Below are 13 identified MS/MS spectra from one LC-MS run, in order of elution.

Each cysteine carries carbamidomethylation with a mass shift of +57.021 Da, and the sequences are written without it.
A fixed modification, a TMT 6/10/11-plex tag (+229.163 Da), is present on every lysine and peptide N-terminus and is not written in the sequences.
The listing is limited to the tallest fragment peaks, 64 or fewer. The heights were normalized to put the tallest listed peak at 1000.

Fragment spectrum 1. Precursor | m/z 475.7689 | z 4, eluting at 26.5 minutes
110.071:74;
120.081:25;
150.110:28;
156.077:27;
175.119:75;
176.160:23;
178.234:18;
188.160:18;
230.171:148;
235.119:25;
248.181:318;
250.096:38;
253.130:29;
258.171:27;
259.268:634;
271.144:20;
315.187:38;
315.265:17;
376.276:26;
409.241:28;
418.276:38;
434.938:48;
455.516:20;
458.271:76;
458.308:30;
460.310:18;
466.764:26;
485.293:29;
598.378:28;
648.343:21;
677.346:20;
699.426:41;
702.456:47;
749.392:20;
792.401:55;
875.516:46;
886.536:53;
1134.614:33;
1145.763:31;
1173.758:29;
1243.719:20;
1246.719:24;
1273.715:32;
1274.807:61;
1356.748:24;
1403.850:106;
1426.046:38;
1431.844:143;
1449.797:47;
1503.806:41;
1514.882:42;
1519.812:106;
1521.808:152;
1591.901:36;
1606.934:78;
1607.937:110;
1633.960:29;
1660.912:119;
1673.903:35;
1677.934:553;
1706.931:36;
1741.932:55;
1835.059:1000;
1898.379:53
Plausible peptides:
1. KDKNEEM[Oxidation]FR (prob. 90%)
Cleavages seen: 5 of 8; Protein: Leucine dehydrogenase (yqiT, P54531); Measured neutral mass: 1899.046 Da
Assignments: 120.081 immonium F, 175.119 y1+, 230.171 cleaved tag, 434.938 b5+++, 702.456 b2+, 1134.614 y7-CH4SO+, 1145.763 a4+, 1173.758 b4+, 1403.850 a6+, 1431.844 b6+, 1514.882 b7-CH4SO+

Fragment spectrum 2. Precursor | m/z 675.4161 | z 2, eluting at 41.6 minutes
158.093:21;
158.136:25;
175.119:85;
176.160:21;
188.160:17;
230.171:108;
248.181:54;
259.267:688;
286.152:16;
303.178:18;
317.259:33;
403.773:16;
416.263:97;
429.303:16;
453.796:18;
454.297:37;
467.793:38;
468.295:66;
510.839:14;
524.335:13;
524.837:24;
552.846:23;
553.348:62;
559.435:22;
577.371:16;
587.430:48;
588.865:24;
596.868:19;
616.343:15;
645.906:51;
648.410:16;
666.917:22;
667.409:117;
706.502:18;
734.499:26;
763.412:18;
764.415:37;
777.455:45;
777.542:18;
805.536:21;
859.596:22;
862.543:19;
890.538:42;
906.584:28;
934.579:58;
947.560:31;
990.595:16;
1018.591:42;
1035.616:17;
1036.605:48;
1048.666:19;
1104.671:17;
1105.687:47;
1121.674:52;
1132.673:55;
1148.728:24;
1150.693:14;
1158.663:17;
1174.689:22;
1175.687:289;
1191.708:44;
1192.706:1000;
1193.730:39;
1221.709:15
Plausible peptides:
1. KFAELGAR (prob. 90%)
Cleavages seen: 7 of 7; Protein: ATP-dependent zinc metalloprotease FtsH (ftsH, P37476); Measured neutral mass: 1348.818 Da
Assignments: 158.093 y1-NH3+, 175.119 y1+, 230.171 cleaved tag, 286.152 y3-NH3+, 303.178 y3+, 416.263 y4+, 467.793 b4++, 524.335 b5++, 552.846 b6++, 559.435 a1+, 587.430 b1+, 616.343 y6+, 706.502 a2+, 734.499 b2+, 763.412 y7+, 777.542 a3+, 805.536 b3+, 906.584 a4+, 934.579 b4+

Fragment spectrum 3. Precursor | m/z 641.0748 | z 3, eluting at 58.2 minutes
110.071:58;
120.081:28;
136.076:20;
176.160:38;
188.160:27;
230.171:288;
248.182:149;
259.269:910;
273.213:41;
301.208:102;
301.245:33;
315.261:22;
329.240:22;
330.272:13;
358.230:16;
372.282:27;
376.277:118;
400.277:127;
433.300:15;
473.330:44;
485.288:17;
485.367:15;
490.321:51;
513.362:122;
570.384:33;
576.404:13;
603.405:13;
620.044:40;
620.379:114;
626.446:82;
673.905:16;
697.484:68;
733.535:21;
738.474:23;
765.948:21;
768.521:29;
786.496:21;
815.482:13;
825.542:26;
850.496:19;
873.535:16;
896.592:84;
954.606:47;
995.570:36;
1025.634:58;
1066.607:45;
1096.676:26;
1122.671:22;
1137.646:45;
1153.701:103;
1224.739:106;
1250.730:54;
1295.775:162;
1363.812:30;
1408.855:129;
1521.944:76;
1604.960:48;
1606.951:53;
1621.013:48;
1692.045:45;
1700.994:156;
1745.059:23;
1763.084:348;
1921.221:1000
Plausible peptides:
1. AVIIAAGAEYKK (prob. 99%)
Cleavages seen: 9 of 11; Protein: Thioredoxin reductase (trxB, P80880); Measured neutral mass: 1920.203 Da
Assignments: 136.076 immonium Y, 230.171 cleaved tag, 273.213 a1+, 301.208 b1+, 372.282 a2+, 376.277 y1+, 400.277 b2+, 485.367 a3+, 513.362 b3+, 626.446 b4+, 697.484 b5+, 733.535 y2+, 768.521 b6+, 825.542 b7+, 1096.676 y5+, 1153.701 y6+, 1224.739 y7+, 1295.775 y8+, 1408.855 y9+, 1521.944 y10+, 1621.013 y11+, 1921.221 precursor+

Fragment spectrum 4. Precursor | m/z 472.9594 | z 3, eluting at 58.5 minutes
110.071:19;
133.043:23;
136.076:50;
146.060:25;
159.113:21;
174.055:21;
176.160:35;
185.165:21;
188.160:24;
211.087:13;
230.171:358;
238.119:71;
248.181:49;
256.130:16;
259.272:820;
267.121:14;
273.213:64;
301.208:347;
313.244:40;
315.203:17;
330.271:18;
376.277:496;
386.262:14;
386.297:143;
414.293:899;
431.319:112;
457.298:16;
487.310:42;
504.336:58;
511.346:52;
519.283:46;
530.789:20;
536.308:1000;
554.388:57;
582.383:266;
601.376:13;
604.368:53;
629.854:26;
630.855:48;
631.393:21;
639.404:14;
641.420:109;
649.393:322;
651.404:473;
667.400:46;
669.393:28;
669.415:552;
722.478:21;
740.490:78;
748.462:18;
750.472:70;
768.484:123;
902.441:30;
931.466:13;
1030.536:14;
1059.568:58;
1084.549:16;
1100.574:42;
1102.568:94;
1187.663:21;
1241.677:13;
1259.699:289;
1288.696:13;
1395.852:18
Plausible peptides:
1. AIPASVICK (prob. 99%)
Cleavages seen: 8 of 8; Protein: 2-oxoglutarate dehydrogenase E1 component (odhA, P23129); Measured neutral mass: 1415.856 Da
Assignments: 133.043 immonium C(cam), 230.171 cleaved tag, 238.119 internal-PAS-H2O, 256.130 internal-PAS, 273.213 a1+, 301.208 b1+, 376.277 y1+, 386.297 a2+, 414.293 b2+, 511.346 b3+, 519.283 y2-NH3+, 536.308 y2+, 554.388 a4+, 582.383 b4+, 641.420 a5+, 649.393 y3+, 651.404 b5-H2O+, 669.415 b5+, 740.490 a6+, 748.462 y4+, 750.472 b6-H2O+, 768.484 b6+

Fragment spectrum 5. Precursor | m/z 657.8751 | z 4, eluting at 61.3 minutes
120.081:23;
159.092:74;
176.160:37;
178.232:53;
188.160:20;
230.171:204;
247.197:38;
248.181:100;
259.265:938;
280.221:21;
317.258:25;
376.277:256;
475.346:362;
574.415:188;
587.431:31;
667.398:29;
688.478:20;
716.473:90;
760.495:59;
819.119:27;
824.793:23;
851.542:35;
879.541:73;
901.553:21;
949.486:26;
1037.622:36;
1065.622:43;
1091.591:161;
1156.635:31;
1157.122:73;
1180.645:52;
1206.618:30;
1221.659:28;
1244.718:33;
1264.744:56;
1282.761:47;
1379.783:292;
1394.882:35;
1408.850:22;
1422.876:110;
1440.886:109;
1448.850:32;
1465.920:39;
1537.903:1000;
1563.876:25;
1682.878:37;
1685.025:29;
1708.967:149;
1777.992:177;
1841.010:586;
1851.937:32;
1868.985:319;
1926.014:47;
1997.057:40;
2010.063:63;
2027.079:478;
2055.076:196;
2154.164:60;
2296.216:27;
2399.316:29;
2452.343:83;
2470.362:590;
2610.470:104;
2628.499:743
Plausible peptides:
1. KEYWKDGNCWVVK (prob. 99%)
Cleavages seen: 11 of 12; Protein: Spore coat protein G (cotG, P39801); Measured neutral mass: 2627.471 Da
Assignments: 159.092 immonium W, 230.171 cleaved tag, 376.277 y1+, 475.346 y2+, 574.415 y3+, 587.431 b1+, 688.478 a2+, 716.473 b2+, 760.495 y4+, 851.542 a3+, 879.541 b3+, 1037.622 a4+, 1065.622 b4+, 1091.591 y7+, 1206.618 y8+, 1394.882 a5+, 1422.876 b5+, 1537.903 b6+, 1563.876 y9+, 1708.967 b8+, 1841.010 a9+, 1868.985 b9+, 2027.079 a10+, 2055.076 b10+, 2154.164 b11+, 2628.499 precursor+

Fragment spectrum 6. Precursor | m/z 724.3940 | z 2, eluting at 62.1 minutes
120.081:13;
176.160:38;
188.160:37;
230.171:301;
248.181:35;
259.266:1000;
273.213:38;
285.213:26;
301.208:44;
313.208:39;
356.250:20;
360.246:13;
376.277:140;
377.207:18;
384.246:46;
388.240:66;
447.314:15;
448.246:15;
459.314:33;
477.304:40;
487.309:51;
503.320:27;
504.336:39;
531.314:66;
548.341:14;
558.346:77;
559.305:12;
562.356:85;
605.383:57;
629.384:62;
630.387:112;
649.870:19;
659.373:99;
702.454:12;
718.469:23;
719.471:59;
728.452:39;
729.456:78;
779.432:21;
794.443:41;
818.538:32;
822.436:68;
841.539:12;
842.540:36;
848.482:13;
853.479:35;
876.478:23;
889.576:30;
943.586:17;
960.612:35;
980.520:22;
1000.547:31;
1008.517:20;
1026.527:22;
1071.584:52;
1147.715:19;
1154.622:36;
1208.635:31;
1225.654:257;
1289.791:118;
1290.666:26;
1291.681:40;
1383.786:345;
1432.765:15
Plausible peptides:
1. M[Oxidation]AFQYWK (prob. 90%)
Cleavages seen: 5 of 6; Protein: L-Lysine--8-amino-7-oxononanoate transaminase (bioK, P53555); Measured neutral mass: 1446.773 Da
Assignments: 120.081 immonium F, 230.171 cleaved tag, 376.277 y1+, 377.207 b1+, 384.246 b2-CH4SO+, 448.246 b2+, 531.314 b3-CH4SO+, 562.356 y2+, 659.373 b4-CH4SO+, 822.436 b5-CH4SO+, 853.479 y4+, 1000.547 y5+, 1008.517 b6-CH4SO+, 1071.584 y6+
Apparently also in the isolation window: ASVAAVITGAK/2 at m/z 723.46, with 388.240 b2+, 447.314 y2+, 487.309 b3+, 504.336 y3+, 558.346 b4+, 605.383 y4+, 629.384 b5+, 718.469 y5+, 728.452 b6+, 841.539 b7+

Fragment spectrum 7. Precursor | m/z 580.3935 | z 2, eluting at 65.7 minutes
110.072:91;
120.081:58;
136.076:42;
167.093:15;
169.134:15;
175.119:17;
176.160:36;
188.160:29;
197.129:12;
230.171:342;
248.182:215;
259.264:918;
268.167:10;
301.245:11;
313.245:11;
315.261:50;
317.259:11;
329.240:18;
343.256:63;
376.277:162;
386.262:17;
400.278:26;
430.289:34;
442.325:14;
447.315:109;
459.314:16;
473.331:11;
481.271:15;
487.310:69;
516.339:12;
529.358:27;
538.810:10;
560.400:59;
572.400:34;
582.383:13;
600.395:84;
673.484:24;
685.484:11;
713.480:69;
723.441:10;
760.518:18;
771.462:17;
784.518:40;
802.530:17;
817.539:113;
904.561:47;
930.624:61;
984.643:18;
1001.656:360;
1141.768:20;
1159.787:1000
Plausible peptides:
1. LGSLIAK (prob. 99%)
Cleavages seen: 6 of 6; Protein: Putative aminopeptidase YsdC (ysdC, P94521); Measured neutral mass: 1158.772 Da
Assignments: 230.171 cleaved tag, 315.261 a1+, 343.256 b1+, 376.277 y1+, 400.278 b2+, 430.289 y2-NH3+, 447.315 y2+, 459.314 a3+, 487.310 b3+, 560.400 y3+, 572.400 a4+, 582.383 b4-H2O+, 600.395 b4+, 673.484 y4+, 685.484 a5+, 713.480 b5+, 760.518 y5+, 784.518 b6+, 817.539 y6+, 1159.787 precursor+

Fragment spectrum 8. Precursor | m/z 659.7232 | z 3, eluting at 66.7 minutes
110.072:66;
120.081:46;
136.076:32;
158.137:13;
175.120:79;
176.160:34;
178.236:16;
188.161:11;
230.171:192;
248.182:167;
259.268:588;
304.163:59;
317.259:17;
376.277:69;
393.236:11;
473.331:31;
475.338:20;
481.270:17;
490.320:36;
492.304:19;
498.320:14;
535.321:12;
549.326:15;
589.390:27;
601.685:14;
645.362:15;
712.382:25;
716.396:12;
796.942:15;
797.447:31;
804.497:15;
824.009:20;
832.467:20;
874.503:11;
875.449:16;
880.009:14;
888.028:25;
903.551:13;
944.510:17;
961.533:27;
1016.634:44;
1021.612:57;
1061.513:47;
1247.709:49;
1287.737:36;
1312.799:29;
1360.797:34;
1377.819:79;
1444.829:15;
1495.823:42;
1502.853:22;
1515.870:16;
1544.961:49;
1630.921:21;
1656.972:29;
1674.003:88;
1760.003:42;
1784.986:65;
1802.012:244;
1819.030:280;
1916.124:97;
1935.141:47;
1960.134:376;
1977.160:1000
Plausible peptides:
1. FREAVEILKEER (prob. 90%)
Cleavages seen: 6 of 11; Protein: Protein CotJC (cotJC, Q45538); Measured neutral mass: 1976.148 Da
Assignments: 120.081 immonium F, 175.120 y1+, 230.171 cleaved tag, 304.163 y2+, 481.270 b6++, 645.362 b3-NH3+, 716.396 b4-NH3+, 903.551 y5+, 944.510 b6-NH3+, 961.533 b6+, 1016.634 y6+, 1444.829 y10+, 1544.961 b9+, 1656.972 b10-NH3+, 1674.003 b10+, 1977.160 precursor+

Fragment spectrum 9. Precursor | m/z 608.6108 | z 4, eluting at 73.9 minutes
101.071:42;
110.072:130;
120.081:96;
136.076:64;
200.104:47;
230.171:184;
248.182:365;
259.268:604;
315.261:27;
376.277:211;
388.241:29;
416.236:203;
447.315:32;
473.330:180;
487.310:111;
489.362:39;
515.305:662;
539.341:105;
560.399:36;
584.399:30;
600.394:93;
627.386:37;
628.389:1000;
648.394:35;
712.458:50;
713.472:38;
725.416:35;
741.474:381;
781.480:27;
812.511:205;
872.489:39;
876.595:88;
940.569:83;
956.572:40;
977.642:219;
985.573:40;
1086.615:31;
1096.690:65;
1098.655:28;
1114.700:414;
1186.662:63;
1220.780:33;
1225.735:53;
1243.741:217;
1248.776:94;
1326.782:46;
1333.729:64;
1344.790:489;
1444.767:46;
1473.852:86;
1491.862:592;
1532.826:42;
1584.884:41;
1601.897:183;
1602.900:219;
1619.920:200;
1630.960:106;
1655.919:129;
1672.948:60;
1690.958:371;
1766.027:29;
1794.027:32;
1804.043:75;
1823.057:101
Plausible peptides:
1. AISFVGSKPVGEYVYK (prob. 90%)
Cleavages seen: 7 of 15; Protein: Malonate-semialdehyde dehydrogenase (iolA, P42412); Measured neutral mass: 2430.414 Da
Assignments: 120.081 immonium F, 136.076 immonium Y, 230.171 cleaved tag, 376.277 y1+, 473.330 a3+, 539.341 y2+, 648.394 b4+, 1086.615 y7+, 1220.780 a8+, 1248.776 b8+, 1630.960 b12+, 1766.027 y12-H2O+, 1794.027 b13+

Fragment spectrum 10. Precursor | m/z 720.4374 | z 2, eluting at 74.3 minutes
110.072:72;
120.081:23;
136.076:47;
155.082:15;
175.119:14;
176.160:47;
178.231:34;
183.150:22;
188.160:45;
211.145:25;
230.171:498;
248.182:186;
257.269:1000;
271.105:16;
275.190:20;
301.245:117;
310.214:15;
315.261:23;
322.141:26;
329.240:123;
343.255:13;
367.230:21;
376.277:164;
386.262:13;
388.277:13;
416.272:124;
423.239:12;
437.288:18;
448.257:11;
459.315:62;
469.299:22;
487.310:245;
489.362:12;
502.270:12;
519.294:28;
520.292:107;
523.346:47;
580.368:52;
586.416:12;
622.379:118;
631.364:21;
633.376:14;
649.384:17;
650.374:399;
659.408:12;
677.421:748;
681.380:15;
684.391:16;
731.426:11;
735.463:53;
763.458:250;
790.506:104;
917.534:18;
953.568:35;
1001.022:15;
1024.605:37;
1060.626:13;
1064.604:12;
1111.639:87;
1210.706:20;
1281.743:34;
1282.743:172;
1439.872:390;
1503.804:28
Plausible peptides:
1. VSAYLPGFK (prob. 99%)
Cleavages seen: 8 of 8; Protein: N-acetylmuramyl-L-alanine amidase (amiE, O05213); Measured neutral mass: 1438.860 Da
Assignments: 120.081 immonium F, 136.076 immonium Y, 155.082 internal-PG, 183.150 internal-LP-CO, 211.145 internal-LP, 230.171 cleaved tag, 301.245 a1+, 322.141 internal-SAY, 329.240 b1+, 376.277 y1+, 388.277 a2+, 416.272 b2+, 459.315 a3+, 469.299 b3-H2O+, 487.310 b3+, 523.346 y2+, 580.368 y3+, 622.379 a4+, 650.374 b4+, 659.408 y4-H2O+, 677.421 y4+, 735.463 a5+, 763.458 b5+, 790.506 y5+, 917.534 b7+, 953.568 y6+, 1024.605 y7+, 1064.604 b8+, 1111.639 y8+, 1439.872 precursor+

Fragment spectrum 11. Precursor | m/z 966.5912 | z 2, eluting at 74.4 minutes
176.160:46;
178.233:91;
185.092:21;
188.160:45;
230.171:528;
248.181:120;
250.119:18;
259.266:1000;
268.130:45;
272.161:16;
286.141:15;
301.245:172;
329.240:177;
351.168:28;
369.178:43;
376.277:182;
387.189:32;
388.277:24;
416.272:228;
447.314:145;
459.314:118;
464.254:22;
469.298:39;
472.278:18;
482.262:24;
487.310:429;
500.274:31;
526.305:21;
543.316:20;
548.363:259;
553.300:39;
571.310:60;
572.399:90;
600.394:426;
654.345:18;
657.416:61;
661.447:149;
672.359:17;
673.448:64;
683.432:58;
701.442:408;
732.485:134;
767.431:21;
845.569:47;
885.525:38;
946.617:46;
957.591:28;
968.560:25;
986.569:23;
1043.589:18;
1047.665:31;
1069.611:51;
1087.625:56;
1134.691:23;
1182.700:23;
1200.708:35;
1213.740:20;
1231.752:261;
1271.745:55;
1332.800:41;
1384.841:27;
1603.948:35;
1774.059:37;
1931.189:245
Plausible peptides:
1. VSALTPSTTLAITAK (prob. 99%)
Cleavages seen: 14 of 14; Protein: Aspartate aminotransferase (aspB, P53001); Measured neutral mass: 1931.168 Da
Assignments: 185.092 internal-PS, 230.171 cleaved tag, 268.130 internal-TPS-H2O, 272.161 internal-SAL, 286.141 internal-TPS, 301.245 a1+, 329.240 b1+, 376.277 y1+, 387.189 internal-TPST, 388.277 a2+, 416.272 b2+, 447.314 y2+, 459.314 a3+, 469.298 b3-H2O+, 487.310 b3+, 500.274 internal-PSTTL, 548.363 y3+, 571.310 internal-PSTTLA, 572.399 a4+, 600.394 b4+, 661.447 y4+, 673.448 a5+, 683.432 b5-H2O+, 701.442 b5+, 732.485 y5+, 845.569 y6+, 885.525 b7+, 946.617 y7+, 957.591 precursor-H2O++, 968.560 b8-H2O+, 986.569 b8+, 1047.665 y8+, 1069.611 b9-H2O+, 1087.625 b9+, 1134.691 y9+, 1182.700 b10-H2O+, 1200.708 b10+, 1213.740 y10-H2O+, 1231.752 y10+, 1271.745 b11+, 1332.800 y11+, 1384.841 b12+, 1603.948 y14+

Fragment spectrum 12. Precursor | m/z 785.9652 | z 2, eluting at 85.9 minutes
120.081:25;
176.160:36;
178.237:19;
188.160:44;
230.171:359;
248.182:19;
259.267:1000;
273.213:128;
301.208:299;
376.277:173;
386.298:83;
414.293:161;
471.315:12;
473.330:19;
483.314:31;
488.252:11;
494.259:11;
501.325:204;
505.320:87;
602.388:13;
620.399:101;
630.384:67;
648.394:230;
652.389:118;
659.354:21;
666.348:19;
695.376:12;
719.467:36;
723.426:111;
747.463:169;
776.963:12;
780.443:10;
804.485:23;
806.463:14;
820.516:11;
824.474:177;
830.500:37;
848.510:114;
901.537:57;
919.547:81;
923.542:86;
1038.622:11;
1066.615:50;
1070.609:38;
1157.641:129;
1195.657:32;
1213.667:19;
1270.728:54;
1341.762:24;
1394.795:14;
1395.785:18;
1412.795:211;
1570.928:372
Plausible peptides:
1. AISFVTAFEK (prob. 99%)
Cleavages seen: 9 of 9; Protein: ATP-dependent RNA helicase DbpA (dbpA, P42305); Measured neutral mass: 1569.916 Da
Assignments: 120.081 immonium F, 230.171 cleaved tag, 273.213 a1+, 301.208 b1+, 376.277 y1+, 386.298 a2+, 414.293 b2+, 473.330 a3+, 483.314 b3-H2O+, 501.325 b3+, 505.320 y2+, 620.399 a4+, 630.384 b4-H2O+, 648.394 b4+, 652.389 y3+, 719.467 a5+, 723.426 y4+, 747.463 b5+, 776.963 precursor-H2O++, 806.463 y5-H2O+, 820.516 a6+, 824.474 y5+, 830.500 b6-H2O+, 848.510 b6+, 901.537 b7-H2O+, 919.547 b7+, 923.542 y6+, 1038.622 a8+, 1066.615 b8+, 1070.609 y7+, 1157.641 y8+, 1195.657 b9+, 1270.728 y9+, 1570.928 precursor+

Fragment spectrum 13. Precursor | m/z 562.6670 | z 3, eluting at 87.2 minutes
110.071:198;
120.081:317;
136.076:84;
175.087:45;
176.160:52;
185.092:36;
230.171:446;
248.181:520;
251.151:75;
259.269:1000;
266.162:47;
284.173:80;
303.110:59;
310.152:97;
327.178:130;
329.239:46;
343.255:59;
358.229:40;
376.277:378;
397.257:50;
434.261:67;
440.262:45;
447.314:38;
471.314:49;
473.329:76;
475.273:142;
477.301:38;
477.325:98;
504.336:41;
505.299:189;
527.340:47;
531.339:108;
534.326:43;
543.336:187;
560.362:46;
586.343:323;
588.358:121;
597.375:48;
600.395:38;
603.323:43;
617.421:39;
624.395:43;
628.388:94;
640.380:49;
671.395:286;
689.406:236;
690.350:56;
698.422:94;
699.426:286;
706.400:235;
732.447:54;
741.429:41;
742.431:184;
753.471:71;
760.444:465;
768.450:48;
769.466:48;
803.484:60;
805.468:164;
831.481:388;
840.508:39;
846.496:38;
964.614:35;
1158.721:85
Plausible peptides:
1. VVDYVLGSFTK (prob. 99%)
Cleavages seen: 8 of 10; Protein: Peptidyl-tRNA hydrolase (pth, P37470); Measured neutral mass: 1684.979 Da
Assignments: 120.081 immonium F, 136.076 immonium Y, 230.171 cleaved tag, 329.239 b1+, 376.277 y1+, 477.325 y2+, 543.336 b3+, 624.395 y3+, 706.400 b4+, 768.450 y5+, 805.468 b5+

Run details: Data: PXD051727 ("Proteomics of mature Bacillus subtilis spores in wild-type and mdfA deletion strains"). Material from Bacillus subtilis PY79 was analysed. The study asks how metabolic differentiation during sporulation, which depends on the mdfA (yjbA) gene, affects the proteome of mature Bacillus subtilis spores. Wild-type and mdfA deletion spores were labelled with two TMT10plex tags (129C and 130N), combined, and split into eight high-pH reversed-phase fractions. Experimental condition: strain: PY79; material: mature spores; extract: high pH reversed-phase peptide fraction; fraction: 7. Enzyme: trypsin. Instrument for these spectra: Orbitrap Fusion.